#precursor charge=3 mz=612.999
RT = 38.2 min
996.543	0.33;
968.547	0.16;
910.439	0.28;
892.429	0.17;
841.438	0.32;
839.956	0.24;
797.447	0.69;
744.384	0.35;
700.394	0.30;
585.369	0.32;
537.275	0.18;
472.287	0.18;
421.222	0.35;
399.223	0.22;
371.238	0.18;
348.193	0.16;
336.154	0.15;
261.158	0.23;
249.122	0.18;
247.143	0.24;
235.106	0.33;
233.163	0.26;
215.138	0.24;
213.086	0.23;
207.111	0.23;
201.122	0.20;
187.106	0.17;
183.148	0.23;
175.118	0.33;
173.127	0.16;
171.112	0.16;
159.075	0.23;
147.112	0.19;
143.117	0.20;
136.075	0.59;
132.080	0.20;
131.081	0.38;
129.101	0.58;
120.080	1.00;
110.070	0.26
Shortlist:
#1 SAGSDIRVPLPPLTEER (prob. 80%)
Precursor neutral mass: 1835.975 Da
Annotated peaks: y1 (175.118), y6 (744.384), y7 (841.438), y7^2 (421.222), y15^2 (839.956), b2 (159.075), b10 (996.543), a2 (131.081), a10 (968.547)

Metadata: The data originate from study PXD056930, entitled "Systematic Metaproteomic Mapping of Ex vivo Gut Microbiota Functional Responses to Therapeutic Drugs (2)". The sample: organism: human gut metagenome; material: feces (ex vivo cultured gut microbiota). The proteins were cleaved with trypsin. The mass spectrometer used was Orbitrap Exploris 480, with HCD as the fragmentation method.